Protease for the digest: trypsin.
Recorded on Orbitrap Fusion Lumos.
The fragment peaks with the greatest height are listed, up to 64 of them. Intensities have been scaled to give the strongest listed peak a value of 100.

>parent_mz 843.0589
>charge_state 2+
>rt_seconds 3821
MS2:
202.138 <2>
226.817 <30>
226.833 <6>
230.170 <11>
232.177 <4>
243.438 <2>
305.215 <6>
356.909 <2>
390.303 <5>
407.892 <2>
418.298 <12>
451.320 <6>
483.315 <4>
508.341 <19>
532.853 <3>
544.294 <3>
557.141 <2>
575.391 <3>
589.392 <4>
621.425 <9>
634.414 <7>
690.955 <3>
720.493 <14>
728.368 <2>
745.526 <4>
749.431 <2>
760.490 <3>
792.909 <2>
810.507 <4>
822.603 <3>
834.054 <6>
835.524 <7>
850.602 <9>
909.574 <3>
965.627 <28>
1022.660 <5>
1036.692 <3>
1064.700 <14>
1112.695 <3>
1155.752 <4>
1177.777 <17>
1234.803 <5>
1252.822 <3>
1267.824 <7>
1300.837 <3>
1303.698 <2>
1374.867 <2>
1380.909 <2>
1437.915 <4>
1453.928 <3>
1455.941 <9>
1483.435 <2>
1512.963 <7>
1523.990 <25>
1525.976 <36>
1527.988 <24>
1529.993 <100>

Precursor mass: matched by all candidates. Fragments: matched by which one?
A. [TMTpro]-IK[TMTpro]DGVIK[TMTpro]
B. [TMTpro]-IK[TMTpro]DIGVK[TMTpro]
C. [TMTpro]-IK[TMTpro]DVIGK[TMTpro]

Select C ([TMTpro]-IK[TMTpro]DVIGK[TMTpro]).

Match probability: 0.95
Peak annotations: [(451.320, "y1"), (508.341, "y2"), (621.425, "y3"), (720.493, "y4"), (835.524, "y5"), (1267.824, "y6"), (634.414, "y6(2+)"), (418.298, "b1"), (850.602, "b2"), (965.627, "b3"), (1064.700, "b4"), (532.853, "b4(2+)"), (1177.777, "b5"), (589.392, "b5(2+)"), (1234.803, "b6"), (390.303, "a1"), (822.603, "a2"), (834.054, "precursor-H2O(2+)"), (760.490, "int. K[TMTpro]DVI"), (305.215, "cleaved tag")]